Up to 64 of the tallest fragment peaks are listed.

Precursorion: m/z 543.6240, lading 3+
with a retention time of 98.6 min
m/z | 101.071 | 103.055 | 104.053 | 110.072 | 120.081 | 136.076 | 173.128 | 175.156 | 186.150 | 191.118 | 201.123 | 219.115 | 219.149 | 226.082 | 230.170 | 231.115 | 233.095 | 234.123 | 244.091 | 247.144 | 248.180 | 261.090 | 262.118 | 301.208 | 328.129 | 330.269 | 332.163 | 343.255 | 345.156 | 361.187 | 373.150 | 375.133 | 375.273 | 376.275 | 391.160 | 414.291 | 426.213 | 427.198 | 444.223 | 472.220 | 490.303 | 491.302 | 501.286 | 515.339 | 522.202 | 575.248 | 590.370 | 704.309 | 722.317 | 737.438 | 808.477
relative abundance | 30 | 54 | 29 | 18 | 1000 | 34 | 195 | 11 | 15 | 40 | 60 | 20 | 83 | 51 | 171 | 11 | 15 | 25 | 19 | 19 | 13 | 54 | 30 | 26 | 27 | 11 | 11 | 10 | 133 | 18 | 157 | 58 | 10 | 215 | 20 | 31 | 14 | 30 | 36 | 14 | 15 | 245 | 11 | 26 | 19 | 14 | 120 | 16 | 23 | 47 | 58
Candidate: TVMENFVAFVDK[+229.1629]
P(correct): 0.99
Mods: a TMT 6/10/11-plex tag on K12
Formula: C72[13C]4H118N15[15N]O21S
Monoisotopic mass: 1627.8483 Da
Precursor mass error: +1.2 ppm
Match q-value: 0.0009
Residues the ladder does not order: T1-V2, E4-N5
Matched peaks: y1 +K[+229.1629] 376.275, y2 +D 491.302, y3 +V 590.370, y4 +F 737.438, y5 +A 808.477, b2 +TV 201.123, b3 +M 332.163, b5 +EN 575.248, b6 +F 722.317, b6-H2O 704.309, a2 173.128, internal AF-CO 191.118, internal AF 219.115, internal FV-CO 219.149, internal EN-H2O 226.082, internal VM 231.115, internal ME-CO 233.095, internal NF-CO 234.123, internal EN 244.091, internal FV 247.144, internal ME 261.090, internal NF 262.118, internal NFV 361.187, internal ENF-H2O 373.150, internal MEN 375.133, internal ENF 391.160, internal MENF 522.202, imm M 104.053, imm F 120.081, tag ion 230.170

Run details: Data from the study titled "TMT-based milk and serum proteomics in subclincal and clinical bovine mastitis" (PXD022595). The sample was obtained from Bos taurus. Naturally occurring bovine mastitis was studied by quantifying milk and serum proteome changes in healthy cows, cows with subclinical mastitis and cows with clinical mastitis. Samples from individual cows were TMT sixplex labelled together with a pooled internal standard and analysed by shotgun LC-MS/MS; these runs are the serum sets. The sample: material: serum. Protein digestion was performed with trypsin. Measurements were performed with Q Exactive as the instrument.